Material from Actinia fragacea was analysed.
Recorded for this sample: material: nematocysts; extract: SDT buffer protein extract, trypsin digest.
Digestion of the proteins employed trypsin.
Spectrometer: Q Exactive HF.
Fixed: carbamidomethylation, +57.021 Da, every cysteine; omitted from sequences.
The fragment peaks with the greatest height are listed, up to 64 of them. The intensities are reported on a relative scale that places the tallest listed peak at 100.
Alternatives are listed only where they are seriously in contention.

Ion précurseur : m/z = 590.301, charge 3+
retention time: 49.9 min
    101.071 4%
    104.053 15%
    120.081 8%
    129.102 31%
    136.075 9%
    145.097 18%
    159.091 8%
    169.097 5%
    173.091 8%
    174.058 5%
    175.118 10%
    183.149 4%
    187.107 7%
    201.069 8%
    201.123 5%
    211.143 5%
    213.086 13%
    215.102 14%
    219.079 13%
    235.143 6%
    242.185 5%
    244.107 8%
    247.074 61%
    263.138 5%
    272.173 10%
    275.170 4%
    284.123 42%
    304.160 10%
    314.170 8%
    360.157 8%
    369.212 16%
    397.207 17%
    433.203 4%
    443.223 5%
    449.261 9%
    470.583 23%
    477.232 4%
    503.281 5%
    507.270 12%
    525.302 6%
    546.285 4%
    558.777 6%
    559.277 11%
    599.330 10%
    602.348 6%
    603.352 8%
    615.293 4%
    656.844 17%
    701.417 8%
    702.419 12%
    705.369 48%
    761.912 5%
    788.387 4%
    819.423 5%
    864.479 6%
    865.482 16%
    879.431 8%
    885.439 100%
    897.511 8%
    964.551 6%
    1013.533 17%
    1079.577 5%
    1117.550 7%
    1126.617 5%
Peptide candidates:
- MDLPDALKPNQIEER 0.99
PTMs: none
Backbone bonds with an ion: 13 of 14
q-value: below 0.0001
From protein: ADP-ribosylation factor 6 (LOC116297302, A0A6P8HYD7)
Residues: 124-138
Neutral mass: 1767.881 Da
Ions assigned: 175.118 -> y1 | 304.160 -> y2 | 433.203 -> y3 | 546.285 -> y4 | 788.387 -> y6 | 885.439 -> y7 | 443.223 -> y7++ | 1013.533 -> y8 | 507.270 -> y8++ | 1126.617 -> y9 | 599.330 -> y10++ | 656.844 -> y11++ | 705.369 -> y12++ | 470.583 -> y12+++ | 761.912 -> y13++ | 819.423 -> y14++ | 247.074 -> b2 | 360.157 -> b3 | 219.079 -> a2 | 183.149 -> int(LP-CO) | 211.143 -> int(LP) | 213.086 -> int(PD) | 242.185 -> int(LK) | 284.123 -> int(PDA) | 397.207 -> int(LPDA) | 525.302 -> int(PDALK) | 101.071 -> imm Q | 104.053 -> imm M